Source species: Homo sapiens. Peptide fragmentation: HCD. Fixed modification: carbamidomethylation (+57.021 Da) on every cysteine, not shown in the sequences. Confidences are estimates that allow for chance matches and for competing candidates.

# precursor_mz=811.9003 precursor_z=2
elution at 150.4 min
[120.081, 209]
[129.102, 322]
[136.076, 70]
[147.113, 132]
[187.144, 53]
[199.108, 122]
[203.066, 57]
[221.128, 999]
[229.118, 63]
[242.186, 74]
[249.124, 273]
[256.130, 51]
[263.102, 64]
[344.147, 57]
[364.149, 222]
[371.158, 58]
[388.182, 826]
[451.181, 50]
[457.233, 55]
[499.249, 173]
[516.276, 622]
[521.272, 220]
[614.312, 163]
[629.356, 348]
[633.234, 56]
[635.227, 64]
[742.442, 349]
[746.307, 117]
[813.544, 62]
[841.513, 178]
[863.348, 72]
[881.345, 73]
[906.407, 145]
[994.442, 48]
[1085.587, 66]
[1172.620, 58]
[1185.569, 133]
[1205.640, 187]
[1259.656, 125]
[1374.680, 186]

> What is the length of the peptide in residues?
It contains 15 residues.

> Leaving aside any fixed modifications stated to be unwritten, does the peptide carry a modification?
No.

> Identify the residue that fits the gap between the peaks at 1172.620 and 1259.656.
It works out to 87.036, which fits serine (S) (residue mass 87.032).

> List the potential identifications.
TFDSSDEVILKPTGN 99%

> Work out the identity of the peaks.
388.182 -> y4; 516.276 -> y5; 629.356 -> y6; 742.442 -> y7; 841.513 -> y8; 1085.587 -> y10; 1172.620 -> y11; 1259.656 -> y12; 1374.680 -> y13; 249.124 -> b2; 364.149 -> b3; 451.181 -> b4; 881.345 -> b8; 994.442 -> b9; 371.158 -> y4-NH3; 499.249 -> y5-NH3; 635.227 -> b6-H2O; 863.348 -> b8-H2O; 221.128 -> a2; 199.108 -> PT internal; 203.066 -> DS internal; 229.118 -> EV internal; 242.186 -> LK internal; 256.130 -> PTG internal; 263.102 -> FD internal; 344.147 -> DEV internal; 120.081 -> imm(F)

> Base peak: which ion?
The peak at m/z 221.128 comes from a2, that is, the first 2 residues (TF), charge 1+, minus CO.

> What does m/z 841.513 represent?
Ion: y8. m/z: 841.513. Corresponds to the last 8 residues (VILKPTGN), charge 1+.

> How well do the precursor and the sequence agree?
Theory gives m/z 811.8990; the error is then +1.5 ppm.